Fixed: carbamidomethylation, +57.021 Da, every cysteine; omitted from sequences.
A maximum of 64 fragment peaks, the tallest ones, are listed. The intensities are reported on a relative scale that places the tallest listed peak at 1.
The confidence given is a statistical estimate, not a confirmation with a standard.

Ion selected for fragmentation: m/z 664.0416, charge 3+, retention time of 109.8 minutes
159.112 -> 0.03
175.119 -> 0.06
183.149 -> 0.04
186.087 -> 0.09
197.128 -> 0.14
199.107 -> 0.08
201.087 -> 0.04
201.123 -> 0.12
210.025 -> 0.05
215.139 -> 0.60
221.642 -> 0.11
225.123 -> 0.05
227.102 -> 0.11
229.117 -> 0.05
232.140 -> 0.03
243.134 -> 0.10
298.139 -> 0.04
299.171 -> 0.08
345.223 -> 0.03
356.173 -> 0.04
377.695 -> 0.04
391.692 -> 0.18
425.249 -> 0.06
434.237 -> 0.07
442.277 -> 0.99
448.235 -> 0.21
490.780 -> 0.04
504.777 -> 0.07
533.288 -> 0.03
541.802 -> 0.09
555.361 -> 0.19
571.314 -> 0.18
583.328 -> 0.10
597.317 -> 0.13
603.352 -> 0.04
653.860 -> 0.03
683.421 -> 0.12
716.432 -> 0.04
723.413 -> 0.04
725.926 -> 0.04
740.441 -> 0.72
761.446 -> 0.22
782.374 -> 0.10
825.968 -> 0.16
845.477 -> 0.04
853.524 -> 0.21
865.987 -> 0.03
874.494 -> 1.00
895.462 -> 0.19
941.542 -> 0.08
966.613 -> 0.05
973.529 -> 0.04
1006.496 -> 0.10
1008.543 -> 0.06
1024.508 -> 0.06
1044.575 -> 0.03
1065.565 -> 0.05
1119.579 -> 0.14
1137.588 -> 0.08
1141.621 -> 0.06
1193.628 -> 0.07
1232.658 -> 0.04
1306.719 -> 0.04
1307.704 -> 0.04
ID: ELPEAQREALLGQIPLGR, probability 0.99
Modifications: none; Formula: C87H148N26O27; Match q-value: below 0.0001; Protein: 3-oxoacyl-[acyl-carrier-protein] reductase FabG (fabG, O54438); Species: Pseudomonas aeruginosa
Assignments:
159.112 -> 0.03 (?)
175.119 -> 0.06 (y1+)
183.149 -> 0.04 (?)
186.087 -> 0.09 (int GQ)
197.128 -> 0.14 (?)
199.107 -> 0.08 (int PE-CO)
201.087 -> 0.04 (int EA)
201.123 -> 0.12 (?)
210.025 -> 0.05 (?)
215.139 -> 0.60 (a2+)
221.642 -> 0.11 (y4++)
225.123 -> 0.05 (b2-H2O+)
227.102 -> 0.11 (int PE)
229.117 -> 0.05 (?)
232.140 -> 0.03 (y2+)
243.134 -> 0.10 (b2+)
298.139 -> 0.04 (int PEA)
299.171 -> 0.08 (int LGQ)
345.223 -> 0.03 (y3+)
356.173 -> 0.04 (?)
377.695 -> 0.04 (?)
391.692 -> 0.18 (?)
425.249 -> 0.06 (y4-NH3+)
434.237 -> 0.07 (?)
442.277 -> 0.99 (y4+)
448.235 -> 0.21 (?)
490.780 -> 0.04 (?)
504.777 -> 0.07 (?)
533.288 -> 0.03 (?)
541.802 -> 0.09 (?)
555.361 -> 0.19 (y5+)
571.314 -> 0.18 (?)
583.328 -> 0.10 (y16+++)
597.317 -> 0.13 (?)
603.352 -> 0.04 (?)
653.860 -> 0.03 (?)
683.421 -> 0.12 (y6+)
716.432 -> 0.04 (?)
723.413 -> 0.04 (y7-NH3+)
725.926 -> 0.04 (y13++)
740.441 -> 0.72 (y7+)
761.446 -> 0.22 (y14++)
782.374 -> 0.10 (?)
825.968 -> 0.16 (y15++)
845.477 -> 0.04 (?)
853.524 -> 0.21 (y8+)
865.987 -> 0.03 (y16-NH3++)
874.494 -> 1.00 (y16++)
895.462 -> 0.19 (?)
941.542 -> 0.08 (?)
966.613 -> 0.05 (y9+)
973.529 -> 0.04 (?)
1006.496 -> 0.10 (b9-H2O+)
1008.543 -> 0.06 (?)
1024.508 -> 0.06 (b9+)
1044.575 -> 0.03 (?)
1065.565 -> 0.05 (?)
1119.579 -> 0.14 (b10-H2O+)
1137.588 -> 0.08 (b10+)
1141.621 -> 0.06 (?)
1193.628 -> 0.07 (?)
1232.658 -> 0.04 (b11-H2O+)
1306.719 -> 0.04 (?)
1307.704 -> 0.04 (b12+)

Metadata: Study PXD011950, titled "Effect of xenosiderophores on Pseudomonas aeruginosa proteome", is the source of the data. Sample from Pseudomonas aeruginosa PAO1. Cells lysed by sonication; protein precipitated with ammonium acetate in methanol, reduced, alkylated and digested with trypsin; nanoLC-MS/MS on an EASY-nLC 1000 with a Q Exactive Plus, label-free shotgun proteomics. Recorded for this sample: strain: PAO1; material: cell lysate; medium: iron-starvation medium. Protein cleavage by trypsin.